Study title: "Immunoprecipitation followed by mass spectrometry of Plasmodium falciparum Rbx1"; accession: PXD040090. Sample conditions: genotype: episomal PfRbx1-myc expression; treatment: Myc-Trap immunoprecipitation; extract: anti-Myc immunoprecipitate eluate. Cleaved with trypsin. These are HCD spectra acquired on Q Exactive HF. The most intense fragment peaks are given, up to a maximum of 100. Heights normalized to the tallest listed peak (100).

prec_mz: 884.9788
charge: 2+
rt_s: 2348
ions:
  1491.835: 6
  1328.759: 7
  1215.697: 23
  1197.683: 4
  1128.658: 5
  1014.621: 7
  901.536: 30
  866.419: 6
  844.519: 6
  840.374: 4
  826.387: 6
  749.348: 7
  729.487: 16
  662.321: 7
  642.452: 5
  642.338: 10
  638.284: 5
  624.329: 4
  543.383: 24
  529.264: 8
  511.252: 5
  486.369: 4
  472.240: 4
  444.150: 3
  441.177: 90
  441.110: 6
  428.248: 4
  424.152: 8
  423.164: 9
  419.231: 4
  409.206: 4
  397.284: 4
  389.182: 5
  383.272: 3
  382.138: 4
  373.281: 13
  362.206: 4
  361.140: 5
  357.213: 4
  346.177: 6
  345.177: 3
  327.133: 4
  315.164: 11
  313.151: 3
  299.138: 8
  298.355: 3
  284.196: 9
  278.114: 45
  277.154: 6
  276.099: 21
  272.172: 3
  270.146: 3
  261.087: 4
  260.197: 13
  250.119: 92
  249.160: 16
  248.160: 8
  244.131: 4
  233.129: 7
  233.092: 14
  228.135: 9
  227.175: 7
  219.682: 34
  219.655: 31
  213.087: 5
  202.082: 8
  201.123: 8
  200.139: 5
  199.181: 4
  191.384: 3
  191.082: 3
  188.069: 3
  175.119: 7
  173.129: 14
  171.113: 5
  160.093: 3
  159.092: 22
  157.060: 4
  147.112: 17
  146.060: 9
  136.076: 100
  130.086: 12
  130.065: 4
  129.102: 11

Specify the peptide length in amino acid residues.
Peptide length = 16 residues.

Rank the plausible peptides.
NYYISNIGDSVGLLIK (prob. 99%)

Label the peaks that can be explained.
147.11 y1; 260.20 y2; 373.28 y3; 486.37 y4; 543.38 y5; 642.45 y6; 729.49 y7; 844.52 y8; 901.54 y9; 1014.62 y10; 1128.66 y11; 1215.70 y12; 1328.76 y13; 1491.84 y14; 278.11 b2; 441.18 b3; 129.10 y1-H2O; 130.09 y1-NH3; 1197.68 y12-H2O; 261.09 b2-NH3; 423.16 b3-H2O; 424.15 b3-NH3; 250.12 a2; 171.11 internal-IG; 173.13 internal-IS-CO; 199.18 internal-LL-CO; 200.14 internal-NI-CO; 201.12 internal-IS; 202.08 internal-SN; 227.18 internal-LL; 228.14 internal-NI; 244.13 internal-SVG; 249.16 internal-YI-CO; 277.15 internal-YI; 284.20 internal-GLL; 299.14 internal-YY-CO; 315.16 internal-ISN; 327.13 internal-YY; 357.21 internal-SVGL; 397.28 internal-GLLI; 428.25 internal-ISNI; 136.08 imm. Y